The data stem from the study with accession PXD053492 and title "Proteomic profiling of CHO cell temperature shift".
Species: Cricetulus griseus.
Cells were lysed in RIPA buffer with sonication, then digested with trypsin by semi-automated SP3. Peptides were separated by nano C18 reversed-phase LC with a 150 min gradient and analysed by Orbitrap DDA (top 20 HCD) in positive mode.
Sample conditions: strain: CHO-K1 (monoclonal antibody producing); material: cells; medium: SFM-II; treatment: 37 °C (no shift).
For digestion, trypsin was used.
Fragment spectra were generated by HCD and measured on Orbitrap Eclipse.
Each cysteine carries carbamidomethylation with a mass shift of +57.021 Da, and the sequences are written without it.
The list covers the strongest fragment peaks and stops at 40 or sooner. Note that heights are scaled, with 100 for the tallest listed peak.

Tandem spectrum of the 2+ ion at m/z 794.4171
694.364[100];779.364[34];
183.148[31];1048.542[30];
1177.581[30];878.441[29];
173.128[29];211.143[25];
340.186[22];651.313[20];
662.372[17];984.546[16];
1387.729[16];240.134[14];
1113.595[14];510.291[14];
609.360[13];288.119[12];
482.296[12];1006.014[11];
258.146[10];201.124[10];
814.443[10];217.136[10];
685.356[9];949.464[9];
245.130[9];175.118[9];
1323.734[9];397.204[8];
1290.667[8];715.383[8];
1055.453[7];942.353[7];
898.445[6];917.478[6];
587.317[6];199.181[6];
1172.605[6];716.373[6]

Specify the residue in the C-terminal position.
Arginine [R].

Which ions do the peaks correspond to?
175.12 y1
651.31 y5
779.36 y6
878.44 y7
1048.54 y9
1177.58 y10
1290.67 y11
1387.73 y12
694.36 y12^2
201.12 b2
587.32 y5-64
814.44 y7-64
984.55 y9-64
685.36 y12-18^2
173.13 a2
183.15 internal IP-28
211.14 internal IP
340.19 internal PLE
397.20 internal PLEG
510.29 internal PLEGL
609.36 internal PLEGLV

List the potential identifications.
  SIPLEGLVQSELM(ox)R (0.90)

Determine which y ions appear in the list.
y1, y5, y6, y7, y9, y10, y11 and y12.

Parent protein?
Phenylalanine--tRNA ligase alpha subunit (Farsa, G3HCX7), residues 83 to 96.

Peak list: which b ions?
b2.

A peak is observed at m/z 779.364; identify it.
You are looking at y6 at m/z 779.364, which corresponds to the last 6 residues (QSELMR), charge 1+.